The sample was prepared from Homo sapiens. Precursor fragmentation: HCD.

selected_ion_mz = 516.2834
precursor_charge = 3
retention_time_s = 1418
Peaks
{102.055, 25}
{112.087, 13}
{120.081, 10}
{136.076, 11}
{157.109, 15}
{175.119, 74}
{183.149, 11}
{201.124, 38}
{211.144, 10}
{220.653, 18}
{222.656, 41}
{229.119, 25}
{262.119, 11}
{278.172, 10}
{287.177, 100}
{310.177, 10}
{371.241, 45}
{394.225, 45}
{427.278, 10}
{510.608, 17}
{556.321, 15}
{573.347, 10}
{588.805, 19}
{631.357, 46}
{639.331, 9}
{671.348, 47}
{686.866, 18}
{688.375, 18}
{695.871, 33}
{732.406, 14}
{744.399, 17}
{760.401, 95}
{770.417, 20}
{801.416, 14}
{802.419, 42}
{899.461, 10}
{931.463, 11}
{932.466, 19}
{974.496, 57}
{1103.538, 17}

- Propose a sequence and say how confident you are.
  #1 RLTPYEVDELRR - secure, 99%

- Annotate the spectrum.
  102.055 imm(E), 112.087 imm(R-NH3), 136.076 imm(Y), 157.109 y_1-H2O, 175.119 y_1, 201.124 int EV-CO, 222.656 y_3++, 229.119 int EV, 278.172 y_4-H2O++, 287.177 y_4++, 371.241 b_3, 394.225 y_6++, 427.278 y_3-NH3, 510.608 precursor-NH3+++, 556.321 y_4-NH3, 573.347 y_4, 588.805 y_9++, 631.357 b_5, 639.331 y_10++, 671.348 y_5-NH3, 686.866 b_11++, 688.375 y_5, 695.871 y_11++, 732.406 a_6, 760.401 b_6, 770.417 y_6-NH3, 899.461 y_7-NH3, 974.496 b_8, 1103.538 b_9

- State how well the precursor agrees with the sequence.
  Theoretical m/z 516.2827; mass error +1.3 ppm.

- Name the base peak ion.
  The ion y_4++ gives the peak at m/z 287.177; it corresponds to the last 4 residues (ELRR), charge 2+.

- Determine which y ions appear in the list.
  y1, y3, y4, y5, y6, y9, y10 and y11.